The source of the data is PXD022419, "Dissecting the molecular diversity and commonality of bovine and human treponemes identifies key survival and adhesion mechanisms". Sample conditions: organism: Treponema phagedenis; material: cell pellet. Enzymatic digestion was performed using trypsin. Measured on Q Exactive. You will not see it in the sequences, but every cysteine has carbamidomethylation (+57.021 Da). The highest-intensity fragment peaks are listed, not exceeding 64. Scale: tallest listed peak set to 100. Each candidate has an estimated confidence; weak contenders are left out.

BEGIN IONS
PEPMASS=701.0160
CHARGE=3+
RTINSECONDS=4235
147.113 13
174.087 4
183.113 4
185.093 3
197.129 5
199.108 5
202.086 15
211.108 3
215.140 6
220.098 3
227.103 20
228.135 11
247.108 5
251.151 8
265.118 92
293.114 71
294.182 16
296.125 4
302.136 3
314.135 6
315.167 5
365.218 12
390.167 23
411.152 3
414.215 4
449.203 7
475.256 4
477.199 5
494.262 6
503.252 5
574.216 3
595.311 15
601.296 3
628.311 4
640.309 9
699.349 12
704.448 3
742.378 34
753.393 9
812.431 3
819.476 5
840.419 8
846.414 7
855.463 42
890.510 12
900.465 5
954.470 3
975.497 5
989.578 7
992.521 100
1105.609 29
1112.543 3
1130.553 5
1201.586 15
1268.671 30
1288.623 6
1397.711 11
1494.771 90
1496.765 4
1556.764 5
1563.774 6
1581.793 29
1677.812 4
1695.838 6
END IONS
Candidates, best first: {"YEINSPEYIHLFTEAFK": 0.99}
Precursor mass error: +2.7 ppm
Bonds covered: 15 of 16
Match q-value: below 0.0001
From protein: Glutathione hydrolase proenzyme (ggt, A0A0B7GPJ9)
Location: 333-349
Stretches of unproven order: Y1-E2
Peaks accounted for: 992.521: y(8)+, 265.118: a(2)+, 1494.771: y(12)+, 293.114: b(2)+, 855.463: y(7)+, 742.378: y(6)+, 1268.671: y(10)+, 1105.609: y(9)+, 1581.793: y(13)+, 390.167: internal PEY, 227.103: internal PE, 294.182: y(2)+, 595.311: y(5)+, 147.113: y(1)+, 365.218: y(3)+, 1397.711: y(11)+, 228.135: internal IN, 753.393: internal PEYIHL, 640.309: internal PEYIH, 251.151: internal IH, 449.203: internal FTEA, 1563.774: y(13)-H2O+, 1695.838: y(14)+, 494.262: y(4)+, 314.135: internal SPE, 315.167: internal INS, 503.252: internal PEYI, 975.497: y(8)-NH3+, 199.108: internal PE-CO, 477.199: internal SPEY, 296.125: internal SPE-H2O, 183.113: y(3)++, 414.215: internal YIH, 185.093: internal SP, 302.136: internal TEA